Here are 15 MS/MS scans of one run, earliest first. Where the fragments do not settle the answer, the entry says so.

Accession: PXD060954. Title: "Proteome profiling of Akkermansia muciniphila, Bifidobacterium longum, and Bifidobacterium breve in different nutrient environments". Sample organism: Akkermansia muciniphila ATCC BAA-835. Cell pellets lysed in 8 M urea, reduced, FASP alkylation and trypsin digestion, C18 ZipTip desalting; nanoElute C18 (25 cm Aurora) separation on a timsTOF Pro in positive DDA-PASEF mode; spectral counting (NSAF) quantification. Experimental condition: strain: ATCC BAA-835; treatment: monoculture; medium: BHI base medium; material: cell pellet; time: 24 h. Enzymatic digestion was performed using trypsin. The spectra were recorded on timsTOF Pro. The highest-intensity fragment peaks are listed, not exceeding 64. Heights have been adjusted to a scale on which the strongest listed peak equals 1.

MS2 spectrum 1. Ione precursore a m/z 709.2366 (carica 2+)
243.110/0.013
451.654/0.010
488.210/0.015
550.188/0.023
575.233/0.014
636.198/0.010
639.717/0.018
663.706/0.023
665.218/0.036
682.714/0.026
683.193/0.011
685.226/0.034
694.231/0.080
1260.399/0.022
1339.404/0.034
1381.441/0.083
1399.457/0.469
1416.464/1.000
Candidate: ASC[Carbamidomethyl]PDGAC[Carbamidomethyl]SSSASH and an aluminium ion in place of three protons (+23.958 Da), position not fixed by the fragments (40%)
Peak labels: y11²⁺ (550.188); y5 (488.210); y6 (575.233); y2 (243.110); b7 (683.193)

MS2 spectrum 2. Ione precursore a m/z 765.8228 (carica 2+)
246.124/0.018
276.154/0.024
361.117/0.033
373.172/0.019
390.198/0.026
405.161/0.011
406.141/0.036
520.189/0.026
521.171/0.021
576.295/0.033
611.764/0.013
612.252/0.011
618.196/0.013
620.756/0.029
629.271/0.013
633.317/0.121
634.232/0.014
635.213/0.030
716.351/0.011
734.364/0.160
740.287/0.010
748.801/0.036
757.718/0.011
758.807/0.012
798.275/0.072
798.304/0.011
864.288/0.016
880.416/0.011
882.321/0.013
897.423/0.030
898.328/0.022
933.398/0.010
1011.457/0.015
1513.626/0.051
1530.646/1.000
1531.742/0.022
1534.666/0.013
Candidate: QYMD[Dehydrated]NYTGSVNEK (60%); QYMDNYT[Dehydrated]GSVNEK (25%)
The peaks do not settle the modification site.
Source protein: Polyribonucleotide nucleotidyltransferase (pnp, B2UNA9)
Peak labels for the first candidate: precursor (1530.646); y7 (734.364); y6 (633.317); b3-NH3 (406.141); y5 (576.295); y8 (897.423); b4 (520.189); y3 (390.198); y2 (276.154); b7 (898.328); y3-NH3 (373.172); y9 (1011.457); b5 (634.232); y11-NH3²⁺ (611.764); b3-H2O (405.161); y8-NH3 (880.416); y7-H2O (716.351)

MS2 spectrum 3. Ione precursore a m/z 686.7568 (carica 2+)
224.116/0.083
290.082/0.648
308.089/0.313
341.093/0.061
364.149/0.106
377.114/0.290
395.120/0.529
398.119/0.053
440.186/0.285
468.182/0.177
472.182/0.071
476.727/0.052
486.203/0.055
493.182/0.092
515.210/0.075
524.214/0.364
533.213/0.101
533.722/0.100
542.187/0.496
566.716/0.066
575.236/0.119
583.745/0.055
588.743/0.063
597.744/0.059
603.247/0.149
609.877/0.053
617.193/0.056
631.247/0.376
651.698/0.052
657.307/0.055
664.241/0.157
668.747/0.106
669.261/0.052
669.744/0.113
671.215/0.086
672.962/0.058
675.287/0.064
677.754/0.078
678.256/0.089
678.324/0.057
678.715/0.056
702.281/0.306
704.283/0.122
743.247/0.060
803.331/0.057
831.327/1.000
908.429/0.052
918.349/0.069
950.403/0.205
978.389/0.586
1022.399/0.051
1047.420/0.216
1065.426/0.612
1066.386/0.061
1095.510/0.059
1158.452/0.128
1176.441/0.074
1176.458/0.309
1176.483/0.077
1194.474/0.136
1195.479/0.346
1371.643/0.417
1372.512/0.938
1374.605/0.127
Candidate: SENHYAEFSEC[Carbamidomethyl] (99%)
Bonds covered: 7 of 10 | Source protein: enoyl-[acyl-carrier-protein] reductase (Amuc_1190, B2URD0)
Peak labels: b7 (831.327); precursor (1372.512); y2-H2O (290.082); b9 (1065.426); b8 (978.389); y3 (395.120); y4 (542.187); b5 (631.247); b9-H2O²⁺ (524.214); y2 (308.089); b10-H2O (1176.458); b6 (702.281); y3-H2O (377.114); a4 (440.186); b9-H2O (1047.420); b4 (468.182); a5 (603.247); b10 (1194.474); YAE internal (364.149); b9²⁺ (533.213); precursor-NH3²⁺ (678.256); precursor-H2O²⁺ (677.754); b10²⁺ (597.744); a7 (803.331)

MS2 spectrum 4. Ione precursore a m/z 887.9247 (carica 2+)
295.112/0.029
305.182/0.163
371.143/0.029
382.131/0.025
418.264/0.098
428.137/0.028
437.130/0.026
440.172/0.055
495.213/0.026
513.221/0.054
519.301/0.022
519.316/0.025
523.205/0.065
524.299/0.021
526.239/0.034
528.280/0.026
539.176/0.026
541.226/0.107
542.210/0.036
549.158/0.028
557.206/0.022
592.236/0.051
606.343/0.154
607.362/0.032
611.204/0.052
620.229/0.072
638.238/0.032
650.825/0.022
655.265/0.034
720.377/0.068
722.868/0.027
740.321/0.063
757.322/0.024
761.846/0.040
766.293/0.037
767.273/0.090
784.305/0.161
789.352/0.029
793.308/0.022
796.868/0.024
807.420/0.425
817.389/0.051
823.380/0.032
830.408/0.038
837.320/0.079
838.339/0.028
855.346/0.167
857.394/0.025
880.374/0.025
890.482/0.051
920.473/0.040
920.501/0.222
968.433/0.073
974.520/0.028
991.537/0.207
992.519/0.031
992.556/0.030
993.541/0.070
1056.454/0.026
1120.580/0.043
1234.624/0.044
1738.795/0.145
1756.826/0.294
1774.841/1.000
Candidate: DLD[Dehydrated]GGTNEALSNSTLSAK (45%); DLDGGT[Dehydrated]NEALSNSTLSAK (30%); D[Dehydrated]LDGGTNEALSNSTLSAK (10%)
The peaks do not settle the modification site.
Source protein: Uncharacterized protein (Amuc_1412, B2UKW2)
Peak labels for the first candidate: precursor (1774.841); y8 (807.420); y9 (920.501); y10 (991.537); b9 (855.346); y3 (305.182); b8 (784.305); y6 (606.343); b6 (541.226); y4 (418.264); b8-NH3 (767.273); b10 (968.433); y7 (720.377); b6-H2O (523.205); b5 (440.172); y12 (1234.624); y11 (1120.580); y17²⁺ (830.408); b8-H2O (766.293); b7 (655.265); b7-NH3 (638.238); y10-NH3 (974.520); y5 (519.316)

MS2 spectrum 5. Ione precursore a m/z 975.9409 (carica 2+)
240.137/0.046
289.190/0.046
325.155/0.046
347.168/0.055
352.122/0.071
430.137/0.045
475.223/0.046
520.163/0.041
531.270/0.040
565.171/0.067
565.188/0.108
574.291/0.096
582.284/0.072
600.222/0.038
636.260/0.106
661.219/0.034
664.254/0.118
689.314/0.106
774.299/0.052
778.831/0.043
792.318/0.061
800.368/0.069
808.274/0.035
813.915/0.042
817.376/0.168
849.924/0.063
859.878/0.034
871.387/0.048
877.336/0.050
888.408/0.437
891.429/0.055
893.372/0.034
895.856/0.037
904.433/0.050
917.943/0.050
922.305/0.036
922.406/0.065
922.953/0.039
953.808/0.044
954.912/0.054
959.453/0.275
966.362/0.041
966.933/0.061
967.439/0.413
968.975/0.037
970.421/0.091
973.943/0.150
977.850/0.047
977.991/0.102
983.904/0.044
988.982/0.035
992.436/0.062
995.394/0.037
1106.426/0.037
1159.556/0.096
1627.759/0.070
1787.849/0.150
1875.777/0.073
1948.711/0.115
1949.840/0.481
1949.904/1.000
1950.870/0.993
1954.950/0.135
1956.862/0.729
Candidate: ELGC[Trioxidation]NVQTVAAQDVQDGR (85%)
Bonds covered: 11 of 17 | Source protein: Phosphoglucomutase/phosphomannomutase alpha/beta/alpha domain I (Amuc_0155, B2ULV5)
Peak labels: precursor (1950.870); y8 (888.408); precursor-NH3²⁺ (967.439); y9 (959.453); y7 (817.376); b6 (664.254); b5 (565.188); a6 (636.260); y6 (689.314); y5 (574.291); y11 (1159.556); y7-NH3 (800.368); b9 (992.436); b7 (792.318); precursor-H2O²⁺ (966.933); y3 (347.168); b7-H2O (774.299); y8-NH3 (871.387); y4 (475.223); b8 (893.372)

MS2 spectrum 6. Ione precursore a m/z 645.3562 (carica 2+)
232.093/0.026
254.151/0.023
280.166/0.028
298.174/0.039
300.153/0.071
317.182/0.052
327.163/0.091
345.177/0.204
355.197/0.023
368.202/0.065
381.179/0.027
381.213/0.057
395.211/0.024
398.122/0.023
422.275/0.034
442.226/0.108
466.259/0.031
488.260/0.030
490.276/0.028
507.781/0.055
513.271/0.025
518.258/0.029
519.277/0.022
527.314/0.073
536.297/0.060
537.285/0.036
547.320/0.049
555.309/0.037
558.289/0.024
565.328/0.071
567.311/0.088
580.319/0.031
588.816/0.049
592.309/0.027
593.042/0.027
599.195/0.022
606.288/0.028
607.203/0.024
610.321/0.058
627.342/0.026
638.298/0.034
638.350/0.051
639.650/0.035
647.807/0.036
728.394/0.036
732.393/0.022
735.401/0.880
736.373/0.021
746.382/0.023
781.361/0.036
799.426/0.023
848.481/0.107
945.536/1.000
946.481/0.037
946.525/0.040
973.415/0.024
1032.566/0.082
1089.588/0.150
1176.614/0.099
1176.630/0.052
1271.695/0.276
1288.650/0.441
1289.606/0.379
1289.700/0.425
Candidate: ISGSPLPASVYAK (99%)
Bonds covered: 9 of 12 | Source protein: Type-4 uracil-DNA glycosylase (Amuc_0551, B2UP19)
Peak labels: y9 (945.536); y7 (735.401); precursor (1289.700); b4 (345.177); y11 (1089.588); b5 (442.226); y8 (848.481); b4-H2O (327.163); y5 (567.311); y10 (1032.566); a6 (527.314); PLPASV internal (565.328); y7²⁺ (368.202); y11-H2O²⁺ (536.297); y3 (381.213); y10-H2O²⁺ (507.781); y12 (1176.630); a4 (317.182); y6 (638.350); y12²⁺ (588.816); SPL internal (298.174); b6 (555.309); PASVY internal (518.258); SPL-H2O internal (280.166); SGS internal (232.093); GSPL internal (355.197)

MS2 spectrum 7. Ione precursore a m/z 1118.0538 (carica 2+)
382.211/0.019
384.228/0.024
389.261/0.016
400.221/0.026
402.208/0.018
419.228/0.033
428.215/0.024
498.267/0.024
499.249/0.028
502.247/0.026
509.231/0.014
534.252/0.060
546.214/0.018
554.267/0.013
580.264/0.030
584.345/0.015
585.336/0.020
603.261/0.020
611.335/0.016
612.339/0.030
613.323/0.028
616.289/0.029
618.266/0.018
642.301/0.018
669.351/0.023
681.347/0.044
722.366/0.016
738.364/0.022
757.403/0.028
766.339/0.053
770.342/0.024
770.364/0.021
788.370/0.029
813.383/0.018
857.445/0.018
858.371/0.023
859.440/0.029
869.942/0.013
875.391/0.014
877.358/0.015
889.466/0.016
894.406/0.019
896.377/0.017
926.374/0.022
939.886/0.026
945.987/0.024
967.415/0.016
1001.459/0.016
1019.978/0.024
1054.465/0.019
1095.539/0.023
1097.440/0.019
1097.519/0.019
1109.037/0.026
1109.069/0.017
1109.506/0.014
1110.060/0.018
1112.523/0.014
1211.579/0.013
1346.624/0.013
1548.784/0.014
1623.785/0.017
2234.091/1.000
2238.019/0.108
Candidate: AQLN[Deamidated]AISGTGNVTIQMTDASNK (80%); AQ[Deamidated]LNAISGTGNVTIQMTDASNK (10%)
The peaks do not settle the modification site.
Source protein: Outer membrane autotransporter barrel domain protein (Amuc_0687, B2UPY9)
Peak labels for the first candidate: y5 (534.252); y7 (766.339); b7-H2O (681.347); y4 (419.228); b6 (612.339); b5 (499.249); a4 (400.221); precursor-H2O²⁺ (1109.037); b4 (428.215); y8 (894.406); y4-NH3 (402.208); b9 (857.445); y6-NH3 (618.266); y16 (1623.785); a6 (584.345); y8-NH3 (877.358); b13-NH3 (1211.579)

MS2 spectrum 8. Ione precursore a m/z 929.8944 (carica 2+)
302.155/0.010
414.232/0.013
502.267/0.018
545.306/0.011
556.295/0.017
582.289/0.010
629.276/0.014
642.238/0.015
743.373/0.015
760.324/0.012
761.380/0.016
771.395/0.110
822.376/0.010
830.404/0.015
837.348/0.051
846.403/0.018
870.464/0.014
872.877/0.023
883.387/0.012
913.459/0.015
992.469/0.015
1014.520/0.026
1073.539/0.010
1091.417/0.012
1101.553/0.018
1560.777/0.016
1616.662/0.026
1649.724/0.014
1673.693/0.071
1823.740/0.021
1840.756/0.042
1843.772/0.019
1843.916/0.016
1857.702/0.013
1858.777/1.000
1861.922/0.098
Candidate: NAGPIEWDSEMHGMER (90%)
Bonds covered: 8 of 15 | Source protein: Uncharacterized protein (Amuc_1409, B2UKV9)
Peak labels: precursor (1858.777); y14 (1673.693); y14²⁺ (837.348); y13 (1616.662); y15²⁺ (872.877); y5 (629.276); y9 (1091.417); b8 (883.387); y6 (760.324); b6 (582.289)

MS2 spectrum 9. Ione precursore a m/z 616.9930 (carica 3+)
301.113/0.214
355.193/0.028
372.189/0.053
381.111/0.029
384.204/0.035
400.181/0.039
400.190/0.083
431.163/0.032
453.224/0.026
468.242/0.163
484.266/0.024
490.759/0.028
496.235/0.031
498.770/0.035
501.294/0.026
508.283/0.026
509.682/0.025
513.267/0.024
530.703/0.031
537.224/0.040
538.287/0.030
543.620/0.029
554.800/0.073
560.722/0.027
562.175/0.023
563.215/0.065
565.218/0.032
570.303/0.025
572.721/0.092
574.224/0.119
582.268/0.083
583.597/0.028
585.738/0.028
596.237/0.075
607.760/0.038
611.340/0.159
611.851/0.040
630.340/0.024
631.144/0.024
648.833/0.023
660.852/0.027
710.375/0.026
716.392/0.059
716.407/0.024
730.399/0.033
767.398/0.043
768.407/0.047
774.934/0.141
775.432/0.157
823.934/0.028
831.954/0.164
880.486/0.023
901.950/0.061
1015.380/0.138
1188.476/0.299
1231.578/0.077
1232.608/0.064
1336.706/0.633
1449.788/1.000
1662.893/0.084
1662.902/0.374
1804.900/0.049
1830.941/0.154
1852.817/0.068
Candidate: GENVIDILDLHEKEPK (99%)
Bonds covered: 10 of 15 | Source protein: Beta-galactosidase (Amuc_0771, B2UQ71)
Peak labels: y12 (1449.788); y11 (1336.706); y14 (1662.902); b3 (301.113); y14²⁺ (831.954); y10²⁺ (611.340); y13²⁺ iso1 (775.432); y13²⁺ (774.934); y9²⁺ (554.800); y12-H2O²⁺ (716.392); a4 (372.189); y6 (767.398); b4 (400.181); y6²⁺ (384.204); b5-NH3 (496.235); y3-H2O (355.193); y4 (501.294); LHEK internal (508.283); y5 (630.340); b5 (513.267); y7 (880.486)

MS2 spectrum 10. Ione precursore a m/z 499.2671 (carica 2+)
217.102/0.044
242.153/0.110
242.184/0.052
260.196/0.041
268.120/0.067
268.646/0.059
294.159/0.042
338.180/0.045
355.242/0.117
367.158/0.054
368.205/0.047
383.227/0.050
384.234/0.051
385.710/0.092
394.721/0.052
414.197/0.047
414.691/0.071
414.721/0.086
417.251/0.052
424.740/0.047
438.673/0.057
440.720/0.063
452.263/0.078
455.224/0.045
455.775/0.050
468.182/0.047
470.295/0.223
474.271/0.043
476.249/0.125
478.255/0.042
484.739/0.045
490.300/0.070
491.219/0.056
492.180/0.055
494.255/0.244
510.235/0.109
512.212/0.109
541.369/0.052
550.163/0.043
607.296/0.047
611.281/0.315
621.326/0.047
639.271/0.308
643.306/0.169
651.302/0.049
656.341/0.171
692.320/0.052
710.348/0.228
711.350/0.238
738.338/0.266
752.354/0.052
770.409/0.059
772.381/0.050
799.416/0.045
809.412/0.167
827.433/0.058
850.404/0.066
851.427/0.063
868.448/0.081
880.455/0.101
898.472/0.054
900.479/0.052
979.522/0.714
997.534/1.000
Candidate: VAALMEVLK and an aluminium ion in place of three protons (+23.958 Da), position not fixed by the fragments (90%)
Source protein: Thioredoxin domain (Amuc_0147, B2ULU7)
Peak labels: precursor (997.534); a6 (611.281); b6 (639.271); b7 (738.338); y4-H2O (494.255); a7 (710.348); y5 (643.306); y7-H2O (809.412); b3 (242.153); y8-H2O (880.455); b8 (851.427); y7 (827.433); y8 (898.472); y2 (260.196)

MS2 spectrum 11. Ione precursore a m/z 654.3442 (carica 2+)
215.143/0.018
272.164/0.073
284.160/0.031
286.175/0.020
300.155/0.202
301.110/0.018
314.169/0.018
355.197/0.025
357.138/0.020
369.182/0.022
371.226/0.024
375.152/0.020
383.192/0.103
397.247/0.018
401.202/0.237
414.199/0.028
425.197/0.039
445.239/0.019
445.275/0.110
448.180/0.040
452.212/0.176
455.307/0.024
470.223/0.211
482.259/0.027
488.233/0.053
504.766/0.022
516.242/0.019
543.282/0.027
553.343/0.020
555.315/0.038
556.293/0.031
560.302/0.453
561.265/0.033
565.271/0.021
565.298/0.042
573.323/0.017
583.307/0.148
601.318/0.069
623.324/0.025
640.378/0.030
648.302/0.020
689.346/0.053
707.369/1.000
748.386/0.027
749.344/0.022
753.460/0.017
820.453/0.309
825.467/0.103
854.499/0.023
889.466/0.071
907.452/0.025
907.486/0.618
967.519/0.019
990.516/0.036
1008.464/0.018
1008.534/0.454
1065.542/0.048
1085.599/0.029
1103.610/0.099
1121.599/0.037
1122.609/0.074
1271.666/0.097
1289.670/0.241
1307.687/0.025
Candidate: DALTSIFN[Deamidated]GQIK (99%)
Bonds covered: 6 of 11 | Source protein: Glutamine amidotransferase class-II (Amuc_0458, B2UNI4)
Peak labels: y6 (707.369); y8 (907.486); y9 (1008.534); y5 (560.302); y7 (820.453); b4 (401.202); b5-H2O (470.223); b3 (300.155); b6-H2O (583.307); y4 (445.275); b4-H2O (383.192); y10-H2O (1103.610); b6 (601.318); b5 (488.233); FN[Deamidated]GQ internal (448.180); y9-H2O (990.516); N[Deamidated]GQI internal (414.199); b7 (748.386); precursor (1307.687); y3-NH3 (371.226); y9²⁺ (504.766); ALT internal (286.175); y8-H2O²⁺ (445.239); a6 (573.323)

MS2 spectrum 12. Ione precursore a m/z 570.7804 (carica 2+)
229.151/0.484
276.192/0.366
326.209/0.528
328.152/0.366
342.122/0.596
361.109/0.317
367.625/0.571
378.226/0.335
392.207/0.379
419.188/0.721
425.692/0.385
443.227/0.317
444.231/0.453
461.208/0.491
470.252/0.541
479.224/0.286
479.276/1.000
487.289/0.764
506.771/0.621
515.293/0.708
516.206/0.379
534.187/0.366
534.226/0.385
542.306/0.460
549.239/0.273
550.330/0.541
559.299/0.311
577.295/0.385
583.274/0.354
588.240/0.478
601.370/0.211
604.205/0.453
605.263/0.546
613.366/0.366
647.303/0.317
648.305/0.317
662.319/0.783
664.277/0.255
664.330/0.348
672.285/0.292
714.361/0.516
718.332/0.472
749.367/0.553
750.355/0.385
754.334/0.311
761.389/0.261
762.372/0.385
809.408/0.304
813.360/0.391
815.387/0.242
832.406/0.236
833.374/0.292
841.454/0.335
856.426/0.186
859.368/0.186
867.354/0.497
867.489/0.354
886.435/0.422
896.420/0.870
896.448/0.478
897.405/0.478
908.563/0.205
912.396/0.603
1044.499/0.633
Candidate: PFFSLC[Carbamidomethyl]DVR (75%)
Peak labels: y7 (896.420); y5 (662.319); b7 (867.354); b4-H2O (461.208); b4 (479.224); y4 (549.239)

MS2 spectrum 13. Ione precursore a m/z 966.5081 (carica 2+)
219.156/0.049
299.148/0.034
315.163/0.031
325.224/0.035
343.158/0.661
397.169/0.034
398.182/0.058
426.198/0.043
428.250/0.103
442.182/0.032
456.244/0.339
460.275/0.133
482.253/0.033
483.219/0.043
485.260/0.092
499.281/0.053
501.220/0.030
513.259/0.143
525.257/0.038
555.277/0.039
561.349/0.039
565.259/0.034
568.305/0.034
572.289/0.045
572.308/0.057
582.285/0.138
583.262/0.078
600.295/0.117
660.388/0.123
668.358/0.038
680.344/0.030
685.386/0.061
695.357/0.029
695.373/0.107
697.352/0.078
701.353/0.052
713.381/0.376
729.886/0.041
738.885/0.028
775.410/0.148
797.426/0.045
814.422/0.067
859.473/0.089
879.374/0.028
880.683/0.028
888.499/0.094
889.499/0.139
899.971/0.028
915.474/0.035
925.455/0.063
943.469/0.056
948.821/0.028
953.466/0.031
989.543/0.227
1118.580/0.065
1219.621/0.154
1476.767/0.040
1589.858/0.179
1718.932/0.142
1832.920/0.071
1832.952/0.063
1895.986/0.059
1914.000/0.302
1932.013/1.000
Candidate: VN[Deamidated]QIGSLTETLDTVELAK (95%)
Bonds covered: 13 of 17
Peak labels: precursor (1932.013); b3 (343.158); b7 (713.381); b4 (456.244); y9 (989.543); y15 (1589.858); y11 (1219.621); y7 (775.410); b5 (513.259); b6-H2O (582.285); y4 (460.275); y6 (660.388); b6 (600.295); b7-H2O (695.373); a4 (428.250); y8 (888.499); y16²⁺ (859.473); b6-NH3 (583.262); b8 (814.422); y10 (1118.580); b9-H2O (925.455); y17 (1832.952); a7 (685.386); b9 (943.469); y14-H2O²⁺ (729.886); y14 (1476.767); a9 (915.474); a3 (315.163); y14²⁺ (738.885)

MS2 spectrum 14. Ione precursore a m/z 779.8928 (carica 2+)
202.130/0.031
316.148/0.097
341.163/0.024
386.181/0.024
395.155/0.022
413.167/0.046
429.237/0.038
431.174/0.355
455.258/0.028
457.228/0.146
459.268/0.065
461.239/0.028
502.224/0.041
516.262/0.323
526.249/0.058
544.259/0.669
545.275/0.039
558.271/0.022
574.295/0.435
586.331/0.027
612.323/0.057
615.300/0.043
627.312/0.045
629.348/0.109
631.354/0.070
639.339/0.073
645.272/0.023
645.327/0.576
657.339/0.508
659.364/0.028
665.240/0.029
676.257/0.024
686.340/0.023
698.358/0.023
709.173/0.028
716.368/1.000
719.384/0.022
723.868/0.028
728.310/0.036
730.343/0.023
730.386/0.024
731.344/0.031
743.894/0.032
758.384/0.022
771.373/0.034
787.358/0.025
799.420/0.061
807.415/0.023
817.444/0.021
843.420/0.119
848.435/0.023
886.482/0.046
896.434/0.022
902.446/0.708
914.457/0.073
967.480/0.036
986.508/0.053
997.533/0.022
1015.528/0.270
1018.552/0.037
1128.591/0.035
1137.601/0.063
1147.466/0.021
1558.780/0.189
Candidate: DLSDLLWAAN[Deamidated]GINR (98%)
Bonds covered: 8 of 13 | Source protein: Nitroreductase (Amuc_0248, B2UME2)
Peak labels: y7 (716.368); y8 (902.446); b5 (544.259); y6 (645.327); b6 (657.339); y5 (574.295); b4 (431.174); a5 (516.262); y9 (1015.528); precursor (1558.780); b7 (843.420); a6 (629.348); b3 (316.148); b8 (914.457); b6-H2O (639.339); y4 (459.268); b5-H2O (526.249); b4-H2O (413.167); b9-H2O (967.480); precursor-NH3²⁺ (771.373); b8-H2O (896.434)

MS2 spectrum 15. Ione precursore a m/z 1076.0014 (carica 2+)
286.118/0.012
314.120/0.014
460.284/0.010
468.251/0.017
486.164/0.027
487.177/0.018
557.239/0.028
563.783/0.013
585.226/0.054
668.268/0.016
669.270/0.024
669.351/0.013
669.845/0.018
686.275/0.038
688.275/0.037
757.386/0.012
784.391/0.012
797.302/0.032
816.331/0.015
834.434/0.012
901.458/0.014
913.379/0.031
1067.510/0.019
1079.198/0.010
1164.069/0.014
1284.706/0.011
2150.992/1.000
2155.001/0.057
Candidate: C[Pyro-carbamidomethyl]GIGDVTEPLPMAAIEAMHR (40%)
Peak labels: precursor (2150.992); b6 (585.226); b7 (686.275); b8-H2O (797.302); a6 (557.239); b5 (486.164); precursor-NH3²⁺ (1067.510); b7-H2O (668.268); b3 (314.120); y10²⁺ (563.783); a3 (286.118)